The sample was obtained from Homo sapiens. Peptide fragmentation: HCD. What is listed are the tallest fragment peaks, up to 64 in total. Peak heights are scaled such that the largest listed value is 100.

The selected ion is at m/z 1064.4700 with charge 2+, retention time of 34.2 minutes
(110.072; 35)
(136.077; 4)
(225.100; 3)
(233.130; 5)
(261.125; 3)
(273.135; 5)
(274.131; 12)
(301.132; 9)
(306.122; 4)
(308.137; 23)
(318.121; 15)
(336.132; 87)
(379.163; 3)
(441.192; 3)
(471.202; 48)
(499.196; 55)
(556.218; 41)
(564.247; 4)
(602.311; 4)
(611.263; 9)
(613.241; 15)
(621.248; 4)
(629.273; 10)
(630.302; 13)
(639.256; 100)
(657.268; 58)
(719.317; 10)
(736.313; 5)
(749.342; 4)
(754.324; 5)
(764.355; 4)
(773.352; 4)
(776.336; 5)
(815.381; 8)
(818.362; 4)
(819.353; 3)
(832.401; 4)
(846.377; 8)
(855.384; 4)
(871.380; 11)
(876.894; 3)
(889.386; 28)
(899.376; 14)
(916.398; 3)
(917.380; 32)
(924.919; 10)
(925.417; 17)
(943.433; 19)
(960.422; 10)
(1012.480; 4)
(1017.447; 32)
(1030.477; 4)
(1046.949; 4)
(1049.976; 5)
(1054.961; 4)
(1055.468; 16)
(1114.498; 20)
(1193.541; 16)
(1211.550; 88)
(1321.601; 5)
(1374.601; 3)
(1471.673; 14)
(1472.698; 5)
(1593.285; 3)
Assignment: (pyro)-QSHYGTPYPPGPSGHGQQSY (secure)
Modifications: cyclisation to pyroglutamate on the N-terminus; Theoretical neutral mass: 2126.9082 Da; Mass error: +8.1 ppm; Backbone bonds with an ion: 11 of 19; From protein: CREB-regulated transcription coactivator 2 (CRTC2, Q53ET0); Organism: Homo sapiens; Observed mass: 2126.925 Da; Order taken from the database: Q1-H3, P12-S13, H15-Y20
Peaks accounted for: 719.32 (y6) | 776.34 (y7) | 960.42 (y9) | 1017.45 (y10) | 1114.50 (y11) | 1211.55 (y12) | 1374.60 (y13) | 1471.67 (y14) | 815.38 (y16^2) | 336.13 (b3) | 499.20 (b4) | 556.22 (b5) | 657.27 (b6) | 754.32 (b7) | 917.38 (b8) | 379.16 (y3-18) | 564.25 (y5-18) | 1193.54 (y12-18) | 318.12 (b3-18) | 639.26 (b6-18) | 736.31 (b7-18) | 899.38 (b8-18) | 308.14 (a3) | 471.20 (a4) | 629.27 (a6) | 889.39 (a8) | 1055.47 (prec-18^2) | 225.10 (internal SH) | 233.13 (internal PY-28) | 261.13 (internal PY) | 273.14 (internal HY-28) | 301.13 (internal HY) | 110.07 (imm(H)) | 136.08 (imm(Y))